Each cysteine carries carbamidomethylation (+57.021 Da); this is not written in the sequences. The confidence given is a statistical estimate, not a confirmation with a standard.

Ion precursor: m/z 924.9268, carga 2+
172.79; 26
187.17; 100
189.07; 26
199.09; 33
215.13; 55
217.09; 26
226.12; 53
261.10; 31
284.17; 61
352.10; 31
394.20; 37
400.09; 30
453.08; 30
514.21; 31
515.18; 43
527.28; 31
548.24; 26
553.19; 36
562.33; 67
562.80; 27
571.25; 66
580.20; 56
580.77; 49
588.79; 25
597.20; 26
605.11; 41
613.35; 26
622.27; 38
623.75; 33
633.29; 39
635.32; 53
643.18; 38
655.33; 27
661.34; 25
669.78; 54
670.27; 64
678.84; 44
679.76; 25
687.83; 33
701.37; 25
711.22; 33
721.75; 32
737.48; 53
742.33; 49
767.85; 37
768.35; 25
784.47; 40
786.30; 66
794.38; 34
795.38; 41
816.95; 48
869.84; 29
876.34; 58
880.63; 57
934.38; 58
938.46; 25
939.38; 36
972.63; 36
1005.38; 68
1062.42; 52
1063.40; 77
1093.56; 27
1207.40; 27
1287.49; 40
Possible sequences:
1) DTSNNTKDEGPQSITIE (99%)
Mods: none; Monoisotopic mass: 1847.8385 Da; Share of listed intensity explained: 23%; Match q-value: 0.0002; Source protein: Uncharacterized protein (Tery_2238, Q112V7); Residues: 57-73; Taxon: Trichodesmium erythraeum; Order not shown by the fragments: D1-T2, S3-T6, K7-D8, P11-Q12, S13-T15, I16-E17
Explained peaks: {"b9": 1005.38, "y5": 562.33, "b8": 876.34, "b10": 1062.42, "y15++": 816.95, "b5-NH3": 515.18, "b12": 1287.49, "b6": 633.29, "b2-H2O": 199.09, "y2": 261.10, "b5-H2O": 514.21, "b4-H2O": 400.09, "a2": 189.07, "b2": 217.09}

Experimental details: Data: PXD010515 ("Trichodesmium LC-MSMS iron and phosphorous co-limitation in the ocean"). Organism of origin: Trichodesmium erythraeum IMS101. The sample: strain: IMS101. Enzyme: trypsin. Mass spectrometer used: Orbitrap Fusion. The fragment scans are low resolution (about ±0.5 m/z).